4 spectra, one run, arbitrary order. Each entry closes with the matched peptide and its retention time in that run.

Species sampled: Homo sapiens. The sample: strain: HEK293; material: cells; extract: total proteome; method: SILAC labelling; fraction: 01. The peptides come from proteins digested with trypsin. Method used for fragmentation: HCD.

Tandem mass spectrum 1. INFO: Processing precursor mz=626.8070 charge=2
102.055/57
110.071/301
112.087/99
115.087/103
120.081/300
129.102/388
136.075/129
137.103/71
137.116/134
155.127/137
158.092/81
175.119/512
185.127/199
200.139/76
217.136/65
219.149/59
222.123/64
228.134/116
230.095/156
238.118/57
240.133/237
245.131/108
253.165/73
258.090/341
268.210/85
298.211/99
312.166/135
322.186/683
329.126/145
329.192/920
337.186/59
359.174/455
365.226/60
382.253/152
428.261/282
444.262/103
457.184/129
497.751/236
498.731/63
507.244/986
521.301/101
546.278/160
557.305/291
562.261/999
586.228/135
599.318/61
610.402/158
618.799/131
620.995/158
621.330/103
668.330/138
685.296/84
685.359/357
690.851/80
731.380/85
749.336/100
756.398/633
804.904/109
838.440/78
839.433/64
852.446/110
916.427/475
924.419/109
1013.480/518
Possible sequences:
#1 [Gln->pyro-Glu]-QKPC[Carbamidomethyl]AQEVPGR (very strong)
Fragment matches: 102.055 [E immonium], 112.087 [R-NH3 immonium], 158.092 [y1-NH3], 175.119 [y1], 222.123 [b2-H2O], 230.095 [int(PC[Carbamidomethyl]-CO)], 240.133 [b2], 258.090 [int(PC[Carbamidomethyl])], 312.166 [y3-NH3], 329.126 [int(PC[Carbamidomethyl]A)], 329.192 [y3], 337.186 [b3], 428.261 [y4], 457.184 [int(PC[Carbamidomethyl]AQ)], 498.731 [y9-NH3++], 507.244 [y9++], 557.305 [y5], 586.228 [int(PC[Carbamidomethyl]AQE)], 668.330 [y6-NH3], 685.296 [int(PC[Carbamidomethyl]AQEV)], 685.359 [y6], 756.398 [y7], 916.427 [y8], 924.419 [b8], 1013.480 [y9]
Recorded at 18.4 min

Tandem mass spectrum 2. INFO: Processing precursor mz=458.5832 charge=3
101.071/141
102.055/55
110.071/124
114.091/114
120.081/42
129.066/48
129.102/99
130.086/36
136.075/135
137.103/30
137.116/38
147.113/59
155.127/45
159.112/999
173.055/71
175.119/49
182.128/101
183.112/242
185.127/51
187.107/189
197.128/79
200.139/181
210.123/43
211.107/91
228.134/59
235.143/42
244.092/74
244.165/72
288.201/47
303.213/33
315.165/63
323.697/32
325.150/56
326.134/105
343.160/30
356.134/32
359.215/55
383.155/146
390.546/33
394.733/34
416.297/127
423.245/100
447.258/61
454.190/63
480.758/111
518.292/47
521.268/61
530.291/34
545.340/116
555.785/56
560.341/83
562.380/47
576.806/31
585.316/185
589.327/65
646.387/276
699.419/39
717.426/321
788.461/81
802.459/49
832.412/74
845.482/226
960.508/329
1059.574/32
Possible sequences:
#1 SVQVN[Deamidated]GAATELRK (very strong)
Fragment matches: 101.071 [Q immonium], 102.055 [E immonium], 129.066 [int(GA)], 129.102 [y1-H2O], 130.086 [y1-NH3], 147.113 [y1], 159.112 [a2], 173.055 [int(N[Deamidated]G)], 187.107 [b2], 200.139 [y3-NH3++], 228.134 [int(VQ)], 244.092 [int(N[Deamidated]GA)], 303.213 [y2], 315.165 [b3], 323.697 [y5++], 343.160 [int(QVN[Deamidated])], 359.215 [y6++], 394.733 [y7++], 416.297 [y3], 423.245 [y8++], 480.758 [y9++], 530.291 [y10++], 545.340 [y4], 585.316 [y11-H2O++], 646.387 [y5], 699.419 [y6-H2O], 717.426 [y6], 788.461 [y7], 845.482 [y8], 960.508 [y9], 1059.574 [y10]
Recorded at 24.5 min

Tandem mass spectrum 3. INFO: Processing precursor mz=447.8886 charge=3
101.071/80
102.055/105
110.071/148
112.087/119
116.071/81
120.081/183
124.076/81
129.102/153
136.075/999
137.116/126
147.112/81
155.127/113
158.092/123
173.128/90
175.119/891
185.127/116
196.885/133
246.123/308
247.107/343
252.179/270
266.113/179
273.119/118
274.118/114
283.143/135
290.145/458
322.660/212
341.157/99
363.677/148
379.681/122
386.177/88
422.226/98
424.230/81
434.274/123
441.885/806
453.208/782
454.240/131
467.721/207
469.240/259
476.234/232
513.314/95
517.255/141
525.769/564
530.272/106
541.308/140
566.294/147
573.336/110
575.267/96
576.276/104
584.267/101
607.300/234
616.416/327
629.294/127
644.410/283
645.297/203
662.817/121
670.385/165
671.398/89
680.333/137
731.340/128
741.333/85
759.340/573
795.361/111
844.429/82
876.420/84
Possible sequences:
#1 QYVRDNLYDR (very strong)
Fragment matches: 101.071 [a1], 112.087 [R-NH3 immonium], 136.075 [Y immonium], 158.092 [y1-NH3], 175.119 [y1], 273.119 [y2-NH3], 274.118 [b2-H2O], 290.145 [y2], 322.660 [b5-H2O++], 379.681 [b6-H2O++], 386.177 [int(RDN)], 441.885 [precursor-H2O+++], 453.208 [y3], 467.721 [y7-NH3++], 476.234 [y7++], 517.255 [y8-NH3++], 525.769 [y8++], 530.272 [b4-NH3], 566.294 [y4], 575.267 [b9-H2O++], 607.300 [y9++], 645.297 [b5-NH3], 680.333 [y5], 759.340 [b6-NH3], 795.361 [y6]
Recorded at 22.9 min

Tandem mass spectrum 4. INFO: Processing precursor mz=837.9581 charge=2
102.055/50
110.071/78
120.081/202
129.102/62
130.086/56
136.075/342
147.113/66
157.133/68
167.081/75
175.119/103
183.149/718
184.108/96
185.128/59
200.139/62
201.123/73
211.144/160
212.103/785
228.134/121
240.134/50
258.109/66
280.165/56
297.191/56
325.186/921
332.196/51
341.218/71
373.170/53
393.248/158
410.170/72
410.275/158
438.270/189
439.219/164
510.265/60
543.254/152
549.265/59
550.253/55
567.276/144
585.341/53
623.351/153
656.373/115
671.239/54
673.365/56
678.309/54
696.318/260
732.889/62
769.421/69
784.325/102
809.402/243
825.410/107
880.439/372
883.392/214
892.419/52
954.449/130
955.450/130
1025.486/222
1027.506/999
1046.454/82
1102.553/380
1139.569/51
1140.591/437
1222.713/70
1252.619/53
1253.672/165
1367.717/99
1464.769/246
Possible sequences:
#1 PIPNLIFAIEQYEK (very strong)
Fragment matches: 102.055 [E immonium], 120.081 [F immonium], 129.102 [y1-H2O], 130.086 [y1-NH3], 136.075 [Y immonium], 147.113 [y1], 157.133 [int(AI-CO)], 183.149 [a2], 184.108 [int(PN-CO)], 185.128 [int(AI)], 200.139 [int(NL-CO)], 211.144 [b2], 212.103 [int(PN)], 228.134 [int(NL)], 258.109 [int(EQ)], 325.186 [int(IPN)], 332.196 [int(IFA)], 341.218 [int(NLI)], 438.270 [int(IPNL)], 439.219 [y3], 549.265 [y4-H2O], 550.253 [y4-NH3], 567.276 [y4], 585.341 [int(PNLIF)], 656.373 [int(PNLIFA)], 678.309 [y5-H2O], 696.318 [y5], 732.889 [y12++], 809.402 [y6], 880.439 [y7], 1027.506 [y8], 1140.591 [y9], 1253.672 [y10], 1367.717 [y11], 1464.769 [y12]
Recorded at 64.7 min